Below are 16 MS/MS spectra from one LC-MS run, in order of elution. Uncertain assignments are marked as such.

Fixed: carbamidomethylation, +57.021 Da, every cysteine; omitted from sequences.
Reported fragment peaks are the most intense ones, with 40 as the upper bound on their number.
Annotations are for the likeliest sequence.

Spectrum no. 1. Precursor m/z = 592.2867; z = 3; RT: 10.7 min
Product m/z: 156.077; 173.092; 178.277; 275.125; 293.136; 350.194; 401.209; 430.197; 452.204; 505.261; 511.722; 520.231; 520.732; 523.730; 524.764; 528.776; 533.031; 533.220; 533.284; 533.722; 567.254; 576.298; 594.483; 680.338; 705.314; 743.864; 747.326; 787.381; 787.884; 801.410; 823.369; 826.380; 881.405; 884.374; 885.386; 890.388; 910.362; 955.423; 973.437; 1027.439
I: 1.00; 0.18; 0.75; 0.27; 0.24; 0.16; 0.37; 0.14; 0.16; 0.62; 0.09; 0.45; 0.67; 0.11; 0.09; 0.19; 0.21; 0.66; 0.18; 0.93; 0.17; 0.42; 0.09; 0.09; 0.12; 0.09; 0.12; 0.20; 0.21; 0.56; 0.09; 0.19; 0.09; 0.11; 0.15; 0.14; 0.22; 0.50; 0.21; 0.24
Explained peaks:
ion	m/z
y5	505.261
y6 +A	576.298
y8 +PQ	801.410
y8^2	401.209
y14^2	743.864
y15^2 +S	787.381
b9	973.437
b8-H2O	826.380
b9-H2O	955.423
a2	173.092
y15^2 13C	787.884
Peptide call: EASQSRGQEPQAPSSSK isolated at M+1
Conf.: probable, 90%
Chemical formula: C70H116N24O30
Bond coverage: 5 of 16
Measured neutral mass: 1773.838 Da (M+1 peak)

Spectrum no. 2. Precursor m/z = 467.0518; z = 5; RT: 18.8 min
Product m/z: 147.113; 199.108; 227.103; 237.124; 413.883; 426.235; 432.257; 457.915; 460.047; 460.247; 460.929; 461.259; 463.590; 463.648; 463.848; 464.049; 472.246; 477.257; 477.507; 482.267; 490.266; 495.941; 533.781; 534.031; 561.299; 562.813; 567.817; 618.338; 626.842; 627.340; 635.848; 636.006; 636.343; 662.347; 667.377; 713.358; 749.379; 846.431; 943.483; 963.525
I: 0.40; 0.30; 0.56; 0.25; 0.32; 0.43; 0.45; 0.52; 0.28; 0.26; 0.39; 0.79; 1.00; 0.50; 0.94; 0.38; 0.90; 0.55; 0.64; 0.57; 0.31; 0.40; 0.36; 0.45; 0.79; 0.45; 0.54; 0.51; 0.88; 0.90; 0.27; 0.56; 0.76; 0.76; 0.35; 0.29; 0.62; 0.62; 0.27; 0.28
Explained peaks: none made
Peptide call: no peptide assigned
Measured neutral mass: 2330.223 Da

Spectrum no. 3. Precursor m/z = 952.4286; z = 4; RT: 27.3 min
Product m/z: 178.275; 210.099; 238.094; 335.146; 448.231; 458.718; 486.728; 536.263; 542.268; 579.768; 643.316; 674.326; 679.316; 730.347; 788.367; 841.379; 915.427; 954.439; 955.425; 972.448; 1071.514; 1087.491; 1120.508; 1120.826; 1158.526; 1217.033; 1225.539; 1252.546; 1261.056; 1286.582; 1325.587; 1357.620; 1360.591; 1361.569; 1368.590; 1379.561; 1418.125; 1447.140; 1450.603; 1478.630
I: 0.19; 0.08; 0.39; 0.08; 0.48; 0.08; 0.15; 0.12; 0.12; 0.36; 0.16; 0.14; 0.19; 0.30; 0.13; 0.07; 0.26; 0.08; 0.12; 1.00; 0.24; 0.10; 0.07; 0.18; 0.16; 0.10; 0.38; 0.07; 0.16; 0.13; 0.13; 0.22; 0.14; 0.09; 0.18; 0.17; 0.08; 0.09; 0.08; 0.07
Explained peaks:
ion	m/z
y5	542.268
y6 +T	643.316
y7 +S	730.347
y9 +GQ	915.427
y10 +G	972.448
y10^2	486.728
y11 +V	1071.514
y11^2	536.263
y24^2	1225.539
y25^2 +A	1261.056
b2 +(carb)-GH	238.094
b3 +P	335.146
b4 +L	448.231
b6 +PE	674.326
b7 +N	788.367
b8^2 +Q	458.718
b10 +GN	1087.491
b11 +A	1158.526
b11^2	579.768
b12 +Q	1286.582
b13 +A	1357.620
b13^2	679.316
b26^2	1368.590
b27^2 +V	1418.125
y8-NH3	841.379
y10-H2O	954.439
y24-NH3^2	1217.033
y25-NH3^2	1252.546
a2	210.099
Peptide call: (carb)-GHPLPENQGNAQAPCWGRSSSSTGSEVGGQSTGSNHK
Conf.: possible, 40%
Not ruled out: something unlisted, possible, 60%
Measured neutral mass: 3805.685 Da

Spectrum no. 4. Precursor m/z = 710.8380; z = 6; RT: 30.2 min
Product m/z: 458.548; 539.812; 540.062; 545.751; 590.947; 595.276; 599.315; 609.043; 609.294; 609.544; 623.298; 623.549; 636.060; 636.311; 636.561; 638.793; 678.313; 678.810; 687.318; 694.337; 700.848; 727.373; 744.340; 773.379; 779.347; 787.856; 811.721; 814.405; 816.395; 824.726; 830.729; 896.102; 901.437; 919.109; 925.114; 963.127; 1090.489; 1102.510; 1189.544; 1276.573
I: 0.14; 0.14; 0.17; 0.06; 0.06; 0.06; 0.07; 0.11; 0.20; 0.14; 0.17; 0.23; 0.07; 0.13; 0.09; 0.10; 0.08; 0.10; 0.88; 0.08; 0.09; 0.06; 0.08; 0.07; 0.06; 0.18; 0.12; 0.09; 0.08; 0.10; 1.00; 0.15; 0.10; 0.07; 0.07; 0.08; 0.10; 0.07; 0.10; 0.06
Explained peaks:
ion	m/z
y5	599.315
y6 +Q	727.373
y7 +S	814.405
y8 +S	901.437
y10 +SN	1102.510
y11 +S	1189.544
y11^2	595.276
y12 +S	1276.573
y12^2	638.793
y13^2 +P	687.318
y13^3	458.548
y14^2 +N	744.340
y15^2 +S	787.856
y17^3 +PV	590.947
b10	1090.489
b10^2	545.751
b21^3	773.379
b22^3 +D	811.721
b23^3 +G	830.729
b25^3 +PV	896.102
b26^3 +S	925.114
b27^3 +N	963.127
y13-H2O^2	678.313
y13-NH3^2	678.810
y15-NH3^2	779.347
Peptide call: (carb)-GALHTVSHEDIRDIRNSTGSQDGPVSNPSSSNSSQDSLHK
Conf.: unlikely, 35%
Not ruled out: something unlisted, likely, 65%
Measured neutral mass: 4258.984 Da

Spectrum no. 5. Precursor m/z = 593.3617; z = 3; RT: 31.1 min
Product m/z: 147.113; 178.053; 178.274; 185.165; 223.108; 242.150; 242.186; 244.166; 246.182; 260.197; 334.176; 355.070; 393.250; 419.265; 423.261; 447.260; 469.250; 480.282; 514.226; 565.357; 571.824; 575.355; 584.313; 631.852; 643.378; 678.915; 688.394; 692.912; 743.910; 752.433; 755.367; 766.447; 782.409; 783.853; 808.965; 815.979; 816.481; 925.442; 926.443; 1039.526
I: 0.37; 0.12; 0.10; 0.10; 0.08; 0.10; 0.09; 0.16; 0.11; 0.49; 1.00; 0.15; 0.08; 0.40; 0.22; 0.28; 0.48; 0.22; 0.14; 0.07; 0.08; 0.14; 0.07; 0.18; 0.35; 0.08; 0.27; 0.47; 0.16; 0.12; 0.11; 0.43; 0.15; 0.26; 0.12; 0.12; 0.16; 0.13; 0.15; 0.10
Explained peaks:
ion	m/z
y1 +K	147.113
y2 +V	246.182
y3 +F	393.250
b12^2	643.378
b13^2 +V	692.912
b14^2 +F	766.447
b15^2 +V	815.979
b15^2 13C	816.481
Peptide call: RARLVHPGVAEVVFVK isolated at M+1
Conf.: unlikely, 35%
Not ruled out: something unlisted, likely, 65%
Measured neutral mass: 1777.063 Da (M+1 peak)

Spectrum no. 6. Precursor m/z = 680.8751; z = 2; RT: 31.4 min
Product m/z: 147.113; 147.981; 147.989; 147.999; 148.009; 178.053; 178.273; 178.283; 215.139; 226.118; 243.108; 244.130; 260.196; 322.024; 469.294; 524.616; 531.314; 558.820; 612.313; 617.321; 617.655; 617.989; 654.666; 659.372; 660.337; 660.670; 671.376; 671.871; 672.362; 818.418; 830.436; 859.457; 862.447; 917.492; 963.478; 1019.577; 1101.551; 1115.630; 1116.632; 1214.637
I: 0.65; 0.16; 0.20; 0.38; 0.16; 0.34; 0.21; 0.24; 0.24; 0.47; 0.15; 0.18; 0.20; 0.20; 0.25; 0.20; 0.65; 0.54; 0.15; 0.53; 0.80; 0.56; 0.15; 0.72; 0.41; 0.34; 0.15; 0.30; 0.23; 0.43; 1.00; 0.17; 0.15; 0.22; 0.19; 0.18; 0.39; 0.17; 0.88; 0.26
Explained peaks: none made
Peptide call: none found
Measured neutral mass: 1359.736 Da

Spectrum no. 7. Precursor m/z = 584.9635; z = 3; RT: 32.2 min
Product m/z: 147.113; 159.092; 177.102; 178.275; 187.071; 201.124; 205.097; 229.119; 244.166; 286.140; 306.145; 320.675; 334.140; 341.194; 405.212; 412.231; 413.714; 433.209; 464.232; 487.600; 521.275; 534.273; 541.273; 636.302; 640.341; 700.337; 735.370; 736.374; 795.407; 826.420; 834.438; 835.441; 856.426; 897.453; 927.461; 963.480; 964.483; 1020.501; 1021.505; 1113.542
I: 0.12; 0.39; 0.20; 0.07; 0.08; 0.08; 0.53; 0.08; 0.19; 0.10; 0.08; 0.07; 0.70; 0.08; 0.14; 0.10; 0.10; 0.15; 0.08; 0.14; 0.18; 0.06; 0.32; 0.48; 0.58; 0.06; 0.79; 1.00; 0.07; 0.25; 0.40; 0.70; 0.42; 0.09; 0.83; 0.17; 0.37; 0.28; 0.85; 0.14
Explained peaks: none made
Peptide call: not identified
Measured neutral mass: 1751.869 Da

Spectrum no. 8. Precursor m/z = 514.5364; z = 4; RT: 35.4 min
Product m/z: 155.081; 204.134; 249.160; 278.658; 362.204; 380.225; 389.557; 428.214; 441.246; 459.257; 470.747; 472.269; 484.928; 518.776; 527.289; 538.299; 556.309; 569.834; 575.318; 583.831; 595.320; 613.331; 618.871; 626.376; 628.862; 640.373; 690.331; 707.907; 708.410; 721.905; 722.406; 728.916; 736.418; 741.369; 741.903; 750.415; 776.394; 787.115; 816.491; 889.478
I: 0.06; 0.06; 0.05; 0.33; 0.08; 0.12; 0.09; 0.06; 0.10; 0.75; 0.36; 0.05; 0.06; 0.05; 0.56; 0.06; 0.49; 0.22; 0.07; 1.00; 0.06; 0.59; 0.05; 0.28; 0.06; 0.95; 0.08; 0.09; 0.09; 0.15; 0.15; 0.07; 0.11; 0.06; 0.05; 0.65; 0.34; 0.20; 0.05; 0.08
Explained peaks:
ion	m/z
y2 +GK	204.134
y4 +GT	362.204
y5 +P	459.257
y6 +P	556.309
y6^2	278.658
y7 +G	613.331
y8 +Y	776.394
y9 +L	889.478
b7^2	470.747
b8^2 +I	527.289
b9^2 +L	583.831
b9^3	389.557
b10^2 +L	640.373
b11^2 +Y	721.905
b12^2 +G	750.415
y5-H2O	441.246
y6-H2O	538.299
y7-H2O	595.320
b8-NH3^2	518.776
b9-NH3^2	575.318
b12-NH3^2	741.903
internal GP	155.081
b11^2 13C	722.406
Peptide call: (carb)-NRGLYRHILLYGPPGTGK
Conf.: possible, 55%
Not ruled out: something unlisted, possible, 45%
Measured neutral mass: 2054.116 Da

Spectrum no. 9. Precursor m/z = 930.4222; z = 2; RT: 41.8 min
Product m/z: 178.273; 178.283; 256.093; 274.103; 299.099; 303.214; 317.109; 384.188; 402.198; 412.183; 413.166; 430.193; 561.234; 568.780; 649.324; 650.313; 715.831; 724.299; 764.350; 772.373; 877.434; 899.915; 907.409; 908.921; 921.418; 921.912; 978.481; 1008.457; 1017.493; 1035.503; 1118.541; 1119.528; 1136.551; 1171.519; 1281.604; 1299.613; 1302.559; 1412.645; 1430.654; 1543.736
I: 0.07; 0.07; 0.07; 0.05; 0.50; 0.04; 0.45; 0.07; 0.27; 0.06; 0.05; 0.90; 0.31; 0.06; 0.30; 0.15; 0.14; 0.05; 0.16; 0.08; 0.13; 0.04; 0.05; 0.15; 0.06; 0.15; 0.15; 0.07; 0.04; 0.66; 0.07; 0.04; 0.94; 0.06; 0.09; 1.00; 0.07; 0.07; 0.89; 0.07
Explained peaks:
ion	m/z
y2 +RK	303.214
y4 +CW	649.324
y5 +D	764.350
y6 +L	877.434
y7 +T	978.481
y8 +G	1035.503
y9 +T	1136.551
y9^2	568.780
y10 +Y	1299.613
y10^2	650.313
y11 +M	1430.654
y11^2	715.831
y12 +I	1543.736
y12^2	772.373
b3 +(carb)-GTD	317.109
b4 +I	430.193
b5 +M	561.234
b6 +Y	724.299
y8-H2O	1017.493
y9-H2O	1118.541
y9-NH3	1119.528
y10-H2O	1281.604
y11-H2O	1412.645
b3-H2O	299.099
b4-H2O	412.183
a4	402.198
p-H2O^2	921.418
p-NH3^2	921.912
Peptide call: (carb)-GTDIMYTGTLDCWRK
Conf.: probable, 85%
Not ruled out: something unlisted, unlikely, 15%
Chemical formula: C79H122N22O26S2
Bond coverage: 10 of 14
Measured neutral mass: 1858.830 Da

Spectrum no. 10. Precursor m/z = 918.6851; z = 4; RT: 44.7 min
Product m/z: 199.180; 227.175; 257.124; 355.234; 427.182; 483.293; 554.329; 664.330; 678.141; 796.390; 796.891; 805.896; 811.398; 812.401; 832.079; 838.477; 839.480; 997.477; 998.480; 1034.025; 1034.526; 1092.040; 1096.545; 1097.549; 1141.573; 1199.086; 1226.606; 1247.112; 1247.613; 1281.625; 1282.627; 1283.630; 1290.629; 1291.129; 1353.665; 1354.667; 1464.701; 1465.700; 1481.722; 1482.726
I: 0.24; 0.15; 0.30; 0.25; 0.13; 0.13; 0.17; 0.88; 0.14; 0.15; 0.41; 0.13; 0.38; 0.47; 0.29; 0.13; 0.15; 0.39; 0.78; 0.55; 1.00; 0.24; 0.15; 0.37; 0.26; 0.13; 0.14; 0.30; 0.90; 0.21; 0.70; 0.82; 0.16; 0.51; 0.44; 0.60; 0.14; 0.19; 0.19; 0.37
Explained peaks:
ion	m/z
y18^2	1034.025
y22^2	1247.112
y23^2 +S	1290.629
b28^2	1481.722
y23-H2O^2	1281.625
y18^2 13C	1034.526
y22^2 13C	1247.613
y23^2 13C	1291.129
Peptide call: AAISDSADCSLSPDVDPVLAFQREGFGRQSMSEK isolated at M+1
Conf.: possible, 55%
Not ruled out: something unlisted, possible, 45%
Measured neutral mass: 3670.711 Da (M+1 peak)

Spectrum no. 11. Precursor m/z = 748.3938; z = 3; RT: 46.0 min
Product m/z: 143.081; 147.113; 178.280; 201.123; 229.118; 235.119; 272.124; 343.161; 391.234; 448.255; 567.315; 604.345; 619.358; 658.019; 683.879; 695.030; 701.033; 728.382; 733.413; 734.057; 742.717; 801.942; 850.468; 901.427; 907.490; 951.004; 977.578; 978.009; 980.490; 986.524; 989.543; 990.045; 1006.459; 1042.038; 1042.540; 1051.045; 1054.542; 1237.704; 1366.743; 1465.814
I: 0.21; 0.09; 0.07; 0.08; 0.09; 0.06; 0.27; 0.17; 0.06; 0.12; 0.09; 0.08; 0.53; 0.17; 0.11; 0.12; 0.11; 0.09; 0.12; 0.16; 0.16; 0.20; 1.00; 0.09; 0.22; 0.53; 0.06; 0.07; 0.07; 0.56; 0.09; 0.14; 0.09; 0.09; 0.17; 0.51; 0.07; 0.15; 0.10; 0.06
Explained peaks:
ion	m/z
y1 +K	147.113
y3 +PF	391.234
y4 +G	448.255
y10	1237.704
y10^2	619.358
y11 +E	1366.743
y11^2	683.879
y12 +V	1465.814
y12^2	733.413
y13^2 +H	801.942
y14^2 +P	850.468
y15^2 +N	907.490
y16^2 +S	951.004
y17^2 +A	986.524
y17^3	658.019
y18^2 +E	1051.045
y18^3	701.033
b1 +(carb)-V	143.081
b2 +E	272.124
b3 +A	343.161
b9	1006.459
y17-NH3^2	978.009
y18-H2O^2	1042.038
y18-NH3^2	1042.540
p-NH3^3	742.717
internal VE-CO	201.123
internal VE	229.118
internal PH	235.119
Peptide call: (carb)-VEASNPHVEPRFLYLGPFK
Conf.: probable, 85%
Not ruled out: something unlisted, unlikely, 15%
Chemical formula: C105H155N27O28
Bond coverage: 12 of 18
Measured neutral mass: 2242.160 Da

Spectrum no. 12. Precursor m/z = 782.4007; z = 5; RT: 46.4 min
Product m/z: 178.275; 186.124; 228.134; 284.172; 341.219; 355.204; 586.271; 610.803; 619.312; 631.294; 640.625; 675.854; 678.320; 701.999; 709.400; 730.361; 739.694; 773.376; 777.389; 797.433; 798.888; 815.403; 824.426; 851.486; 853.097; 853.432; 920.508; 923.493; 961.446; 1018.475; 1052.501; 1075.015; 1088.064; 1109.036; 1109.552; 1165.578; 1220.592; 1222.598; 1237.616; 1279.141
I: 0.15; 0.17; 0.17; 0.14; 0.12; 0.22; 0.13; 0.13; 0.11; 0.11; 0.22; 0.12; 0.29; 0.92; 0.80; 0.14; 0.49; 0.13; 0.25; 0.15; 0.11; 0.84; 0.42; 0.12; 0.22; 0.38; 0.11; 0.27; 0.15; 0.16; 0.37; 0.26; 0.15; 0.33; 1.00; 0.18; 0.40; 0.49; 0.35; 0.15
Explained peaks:
ion	m/z
y2 +HK	284.172
y6	709.400
y6^2	355.204
y7 +D	824.426
y8 +V	923.493
y10 +GE	1109.552
y11 +Q	1237.616
y11^2	619.312
y12^2 +I	675.854
b13^2	730.361
b14^2 +H	798.888
b15^3 +C	586.271
b16^3 +Y	640.625
b17^3 +I	678.320
b18^2 +A	1052.501
b18^3	701.999
b19^2 +I	1109.036
b19^3	739.694
b20^2 +L	1165.578
b20^3	777.389
b21^2 +N	1222.598
b21^3	815.403
b22^2 +I	1279.141
b22^3	853.097
y11-NH3	1220.592
y11-NH3^2	610.803
a2	186.124
internal LN	228.134
internal ILN	341.219
b22^3 13C	853.432
Peptide call: NVMVSTGRDRQTNHCYIAILNIIQGEVDPTQVHK isolated at M+1
Conf.: probable, 90%
Chemical formula: C166H272N52O53S2
Bond coverage: 16 of 33
Measured neutral mass: 3906.967 Da (M+1 peak)

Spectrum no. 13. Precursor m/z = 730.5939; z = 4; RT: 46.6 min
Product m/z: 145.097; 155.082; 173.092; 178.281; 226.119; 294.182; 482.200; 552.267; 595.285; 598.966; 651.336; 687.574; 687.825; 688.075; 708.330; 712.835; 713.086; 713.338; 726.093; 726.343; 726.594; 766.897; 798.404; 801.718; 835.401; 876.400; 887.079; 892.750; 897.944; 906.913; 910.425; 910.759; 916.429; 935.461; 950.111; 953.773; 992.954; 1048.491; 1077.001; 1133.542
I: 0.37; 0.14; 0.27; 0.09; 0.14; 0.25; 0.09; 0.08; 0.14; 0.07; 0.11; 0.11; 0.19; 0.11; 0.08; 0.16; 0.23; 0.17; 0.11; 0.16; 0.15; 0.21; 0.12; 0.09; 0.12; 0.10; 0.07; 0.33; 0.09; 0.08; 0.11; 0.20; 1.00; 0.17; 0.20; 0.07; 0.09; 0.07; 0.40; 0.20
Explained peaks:
ion	m/z
y2 +FK	294.182
y4 +EE	552.267
y5 +V	651.336
y6 +F	798.404
y7 +H	935.461
y12^2	766.897
y14^2 +FD	897.944
y14^3	598.966
y17^2 +GED	1048.491
y18^2 +G	1077.001
y19^2 +L	1133.542
y20^3 +H	801.718
y21^3 +T	835.401
y23^3 +GD	892.750
y24^3 +A	916.429
y24^4	687.574
y25^3 +T	950.111
y25^4	712.835
b2 +AT	173.092
b19^2	992.954
b2-H2O	155.082
b3-H2O	226.119
a2	145.097
p-H2O^4	726.093
p-NH3^4	726.343
y24^4 13C	687.825
y24^4 13C2	688.075
y25^4 13C	713.086
y25^4 13C2	713.338
p-NH3^4 13C	726.594
Peptide call: ATAGDTHLGGEDFDNRLVN(deam)HFVEEFK
Conf.: possible, 50%
Not ruled out: ATAGDTHLGGEDFDN(deam)RLVNHFVEEFK, possible, 45%
Measured neutral mass: 2918.346 Da

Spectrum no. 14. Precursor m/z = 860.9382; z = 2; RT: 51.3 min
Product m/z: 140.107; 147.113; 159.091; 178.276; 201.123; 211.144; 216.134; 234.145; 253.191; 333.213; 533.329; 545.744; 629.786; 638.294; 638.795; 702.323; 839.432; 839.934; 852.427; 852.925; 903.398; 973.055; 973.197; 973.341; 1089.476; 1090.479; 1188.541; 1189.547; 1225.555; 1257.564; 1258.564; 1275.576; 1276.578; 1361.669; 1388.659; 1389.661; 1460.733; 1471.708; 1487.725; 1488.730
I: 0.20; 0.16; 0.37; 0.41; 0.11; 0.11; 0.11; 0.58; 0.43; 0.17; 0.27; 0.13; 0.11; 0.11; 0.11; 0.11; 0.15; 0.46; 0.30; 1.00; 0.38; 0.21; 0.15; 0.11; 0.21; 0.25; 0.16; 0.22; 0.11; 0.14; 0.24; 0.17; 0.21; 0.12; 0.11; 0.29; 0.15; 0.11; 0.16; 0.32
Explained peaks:
ion	m/z
y1 +K	147.113
y2 +S	234.145
y3 +V	333.213
y5 +SL	533.329
b5	702.323
b7 +SN	903.398
b8 +W	1089.476
b9 +V	1188.541
b10 +S	1275.576
b10^2	638.294
b11 +L	1388.659
b12 +V	1487.725
y2-H2O	216.134
b10-H2O	1257.564
p-NH3^2	852.427
internal SL	201.123
imm(W)	159.091
b10^2 13C	638.795
b8 13C	1090.479
b9 13C	1189.547
b10 13C	1276.578
Peptide call: (carb)-LREMESNWVSLVSK
Conf.: unlikely, 35%
Not ruled out: something unlisted, likely, 65%
Measured neutral mass: 1719.862 Da

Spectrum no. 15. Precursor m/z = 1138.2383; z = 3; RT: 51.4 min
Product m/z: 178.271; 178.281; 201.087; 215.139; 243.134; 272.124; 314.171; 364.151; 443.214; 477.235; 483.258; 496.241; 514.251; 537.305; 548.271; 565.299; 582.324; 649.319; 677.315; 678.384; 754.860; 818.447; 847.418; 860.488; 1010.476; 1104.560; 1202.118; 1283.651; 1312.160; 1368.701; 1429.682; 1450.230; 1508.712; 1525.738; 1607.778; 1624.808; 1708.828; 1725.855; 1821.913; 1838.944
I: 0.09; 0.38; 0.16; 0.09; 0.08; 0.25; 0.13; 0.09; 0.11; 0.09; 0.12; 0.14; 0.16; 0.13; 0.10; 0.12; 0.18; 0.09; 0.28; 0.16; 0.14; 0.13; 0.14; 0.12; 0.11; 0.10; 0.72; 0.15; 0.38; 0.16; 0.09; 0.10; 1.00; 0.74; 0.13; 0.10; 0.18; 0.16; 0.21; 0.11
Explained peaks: none made
Peptide call: no confident match
Measured neutral mass: 3411.693 Da

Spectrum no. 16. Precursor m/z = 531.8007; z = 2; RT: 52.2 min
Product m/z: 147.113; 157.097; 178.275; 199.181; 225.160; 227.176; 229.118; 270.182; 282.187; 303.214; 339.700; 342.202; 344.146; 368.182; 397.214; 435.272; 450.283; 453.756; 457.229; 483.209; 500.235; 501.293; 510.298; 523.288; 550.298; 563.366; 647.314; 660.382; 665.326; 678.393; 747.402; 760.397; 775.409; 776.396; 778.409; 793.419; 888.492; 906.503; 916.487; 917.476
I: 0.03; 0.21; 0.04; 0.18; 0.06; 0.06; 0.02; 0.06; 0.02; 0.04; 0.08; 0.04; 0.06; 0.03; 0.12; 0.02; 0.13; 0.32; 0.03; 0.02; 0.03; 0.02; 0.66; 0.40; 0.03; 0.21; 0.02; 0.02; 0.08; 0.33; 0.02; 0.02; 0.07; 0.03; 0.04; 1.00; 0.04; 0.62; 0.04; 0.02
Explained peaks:
ion	m/z
y1 +K	147.113
y2 +R	303.214
y3 +F	450.283
y4 +L	563.366
y4^2	282.187
y5 +D	678.393
y5^2	339.700
y6 +D	793.419
y6^2	397.214
y7 +L	906.503
y7^2	453.756
b1 +(carb)-L	157.097
b2 +L	270.182
b4 +DD	500.235
b7 +LFR	916.487
y5-H2O	660.382
y6-H2O	775.409
y6-NH3	776.396
y7-H2O	888.492
p-NH3^2	523.288
internal LD	229.118
internal LDD	344.146
internal LDDL	457.229
Peptide call: (carb)-LLDDLFRK
Conf.: likely, 70%
Not ruled out: something unlisted, unlikely, 30%
Measured neutral mass: 1061.587 Da

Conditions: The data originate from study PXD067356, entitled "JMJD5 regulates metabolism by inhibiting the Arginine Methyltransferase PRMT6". Species listed for the study: Homo sapiens and Mus musculus. Conditions of this sample: genotype: JMJD5 catalytically dead mutant. The digestion used trypsin. MS instrument: Orbitrap Fusion Lumos | fragmentation: HCD.